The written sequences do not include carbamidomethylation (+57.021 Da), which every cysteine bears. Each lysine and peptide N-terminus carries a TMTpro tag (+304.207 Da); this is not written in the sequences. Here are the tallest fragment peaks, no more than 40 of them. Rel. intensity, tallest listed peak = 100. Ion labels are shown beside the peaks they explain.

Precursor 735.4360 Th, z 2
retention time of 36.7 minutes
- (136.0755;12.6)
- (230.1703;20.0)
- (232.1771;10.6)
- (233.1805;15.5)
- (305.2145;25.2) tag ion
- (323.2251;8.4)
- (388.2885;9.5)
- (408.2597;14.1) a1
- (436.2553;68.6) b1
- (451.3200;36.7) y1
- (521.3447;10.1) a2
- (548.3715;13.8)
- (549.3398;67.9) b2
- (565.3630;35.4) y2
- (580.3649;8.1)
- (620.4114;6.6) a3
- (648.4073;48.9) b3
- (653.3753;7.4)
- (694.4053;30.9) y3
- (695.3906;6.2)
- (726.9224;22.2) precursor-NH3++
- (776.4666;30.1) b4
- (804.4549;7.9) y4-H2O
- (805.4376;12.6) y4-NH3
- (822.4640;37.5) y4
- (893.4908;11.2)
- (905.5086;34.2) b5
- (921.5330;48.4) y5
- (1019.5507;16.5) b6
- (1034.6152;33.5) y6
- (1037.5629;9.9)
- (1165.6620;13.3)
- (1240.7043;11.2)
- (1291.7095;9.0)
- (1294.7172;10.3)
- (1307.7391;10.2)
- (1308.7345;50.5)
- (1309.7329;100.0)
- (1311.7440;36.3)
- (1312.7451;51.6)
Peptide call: MIVQENK (prob. 0.99)
Modified residues: only the fixed ones
Chemical formula: C52[13C]14H114N12[15N]4O18S
Precursor mass error: +0.4 ppm
Explained intensity: 58%
Bonds covered: 6 of 6
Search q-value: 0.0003
Protein: Armadillo repeat-containing protein 6 (Armc6, Q8BNU0)
Order not shown by the fragments: none

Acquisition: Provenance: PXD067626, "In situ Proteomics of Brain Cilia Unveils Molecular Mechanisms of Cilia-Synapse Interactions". Source organism: Mus musculus. Proteins were subjected to digestion with trypsin. MS/MS fragmentation: HCD.